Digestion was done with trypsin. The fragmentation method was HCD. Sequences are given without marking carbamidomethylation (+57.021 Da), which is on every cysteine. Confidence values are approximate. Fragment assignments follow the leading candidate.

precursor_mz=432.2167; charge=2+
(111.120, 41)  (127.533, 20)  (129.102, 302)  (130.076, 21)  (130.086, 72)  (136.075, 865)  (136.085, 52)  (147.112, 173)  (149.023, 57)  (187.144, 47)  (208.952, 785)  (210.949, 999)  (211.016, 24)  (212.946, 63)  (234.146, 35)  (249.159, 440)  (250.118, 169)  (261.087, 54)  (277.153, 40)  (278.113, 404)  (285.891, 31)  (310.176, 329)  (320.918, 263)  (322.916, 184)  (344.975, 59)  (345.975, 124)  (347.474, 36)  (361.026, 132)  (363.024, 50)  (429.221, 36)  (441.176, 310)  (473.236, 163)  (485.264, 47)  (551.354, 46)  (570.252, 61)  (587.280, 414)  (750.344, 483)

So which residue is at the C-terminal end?
Lysine [K].

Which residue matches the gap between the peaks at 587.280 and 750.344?
The observed gap, 163.064, agrees with the residue mass of tyrosine (Y), 163.063.

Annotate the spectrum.
147.11 is y1 +K, 310.18 is y2 +Y, 473.24 is y3 +Y, 587.28 is y4 +N, 750.34 is y5 +Y, 277.15 is b2 +IY, 129.10 is y1-H2O, 130.09 is y1-NH3, 570.25 is y4-NH3, 249.16 is a2, 250.12 is internal YN-CO, 278.11 is internal YN, 441.18 is internal YNY, 136.08 is Y immonium

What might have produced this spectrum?
IYNYYK
Match confidence: secure
Other contenders: none found

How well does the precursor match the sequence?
-4.2 ppm, based on a calculated m/z of 432.2185.

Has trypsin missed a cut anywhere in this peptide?
None were missed.

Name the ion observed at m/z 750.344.
What appears at m/z 750.344 is y5, namely the last 5 residues (YNYYK), charge 1+.

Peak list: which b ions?
b2.